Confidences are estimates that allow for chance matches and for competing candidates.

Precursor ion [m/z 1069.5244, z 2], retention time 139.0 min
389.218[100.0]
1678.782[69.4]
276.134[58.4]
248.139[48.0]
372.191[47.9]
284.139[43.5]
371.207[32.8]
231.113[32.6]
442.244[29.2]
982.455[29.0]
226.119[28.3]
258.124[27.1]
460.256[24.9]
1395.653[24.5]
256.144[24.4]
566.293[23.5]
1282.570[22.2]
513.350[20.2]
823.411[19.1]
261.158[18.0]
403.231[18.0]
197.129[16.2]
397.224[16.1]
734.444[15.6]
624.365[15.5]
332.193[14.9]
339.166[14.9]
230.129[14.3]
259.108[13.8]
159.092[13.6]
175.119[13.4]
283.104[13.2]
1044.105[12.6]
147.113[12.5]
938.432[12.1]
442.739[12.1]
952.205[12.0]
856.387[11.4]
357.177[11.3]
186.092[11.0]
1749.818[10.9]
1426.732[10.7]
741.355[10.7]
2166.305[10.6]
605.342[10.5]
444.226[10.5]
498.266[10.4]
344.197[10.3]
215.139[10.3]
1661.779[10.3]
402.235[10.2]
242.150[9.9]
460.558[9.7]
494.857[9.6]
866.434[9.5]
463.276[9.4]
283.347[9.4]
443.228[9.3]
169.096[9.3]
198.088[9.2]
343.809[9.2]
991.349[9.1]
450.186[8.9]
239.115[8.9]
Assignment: QFLAPWIESQDWAYAANK
Reliability: 99%
Mods: none; Elemental formula: C101H140N24O28; Theoretical neutral mass: 2137.0269 Da; Precursor error: +3.4 ppm; Bond coverage: 12 of 17; Stretches of unproven order: Q1-F2, P5-W6, E8-Q10, W12-A13
Identified fragments:
mz,ion
147.113,y1
159.092,immonium W
169.096,int(AP)
248.139,a2
256.144,int(PW-CO)
258.124,b2-H2O
259.108,b2-NH3
261.158,y2
276.134,b2
284.139,int(PW)
332.193,y3
371.207,b3-H2O
372.191,b3-NH3
389.218,b3
397.224,int(PWI)
403.231,y4
442.244,b4-H2O
443.228,b4-NH3
460.256,b4
566.293,y5
741.355,int(PWIESQ)
823.411,y7
938.432,y8
1282.570,y11
1395.653,y12
1678.782,y14
1749.818,y15

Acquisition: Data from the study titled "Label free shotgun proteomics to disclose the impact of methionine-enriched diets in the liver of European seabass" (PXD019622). Sample from Dicentrarchus labrax. The digesting enzyme was trypsin. MS instrument: Q Exactive.